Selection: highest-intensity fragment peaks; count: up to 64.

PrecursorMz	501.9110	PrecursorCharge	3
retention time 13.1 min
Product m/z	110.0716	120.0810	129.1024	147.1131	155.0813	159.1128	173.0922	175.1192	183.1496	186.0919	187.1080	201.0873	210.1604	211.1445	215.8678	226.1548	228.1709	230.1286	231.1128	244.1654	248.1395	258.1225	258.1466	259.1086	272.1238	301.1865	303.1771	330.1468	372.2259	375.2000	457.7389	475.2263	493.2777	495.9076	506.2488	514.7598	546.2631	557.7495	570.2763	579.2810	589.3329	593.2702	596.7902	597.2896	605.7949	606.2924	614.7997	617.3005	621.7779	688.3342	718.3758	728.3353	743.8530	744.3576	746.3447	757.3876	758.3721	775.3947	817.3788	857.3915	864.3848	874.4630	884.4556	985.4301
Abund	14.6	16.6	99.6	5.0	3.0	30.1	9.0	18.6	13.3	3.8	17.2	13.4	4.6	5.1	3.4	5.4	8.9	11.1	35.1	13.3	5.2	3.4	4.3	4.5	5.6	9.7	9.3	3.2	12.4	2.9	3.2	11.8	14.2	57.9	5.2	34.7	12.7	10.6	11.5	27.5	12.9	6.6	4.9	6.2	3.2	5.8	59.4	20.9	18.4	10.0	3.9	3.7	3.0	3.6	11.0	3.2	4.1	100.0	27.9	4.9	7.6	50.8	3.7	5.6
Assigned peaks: 129.1024 y1-H2O, 614.7997 y11(2+), 495.9076 parent-H2O(3+), 514.7598 y9(2+), 579.2810 y10(2+), 621.7779 b11-H2O(2+), 120.0810 immonium F, 244.1654 y2, 372.2259 y4, 570.2763 y10-H2O(2+), 557.7495 b9-H2O(2+), 688.3342 y12(2+), 301.1865 y3, 593.2702 b10-H2O(2+), 606.2924 y11-NH3(2+), 226.1548 y2-H2O, 248.1395 a2, 506.2488 y9-NH3(2+), 147.1131 y1, 857.3915 b7-H2O, 259.1086 b2-NH3, 758.3721 y7, 258.1225 b2-H2O, 457.7389 y8(2+), 605.7949 y11-H2O(2+), 330.1468 b3-NH3
Possible peptides:
1. QFAENREQEAGPK	very high, 99%
Monoisotopic mass: 1502.7114 Da | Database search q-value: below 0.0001 | From protein: Pyridoxal phosphate homeostasis protein (FRAAL2202, Q0RNN5) | Protein positions: 82-94 | Species: Frankia alni | Residues whose order the peaks leave open: E7-E9
Another precursor seems to contribute: SVAEAAGDAGR, 2+, precursor 502.24. Ions: 175.1192 y1, 187.1080 b2, 258.1466 b3, 303.1771 y3, 475.2263 y5, 546.2631 y6, 617.3005 y7, 746.3447 y8, 817.3788 y9

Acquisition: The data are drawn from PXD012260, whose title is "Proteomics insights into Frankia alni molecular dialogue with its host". Material from Frankia alni ACN14a was analysed. Experimental condition: strain: ACN14a. Protease: trypsin. Note that the instrument was Q Exactive.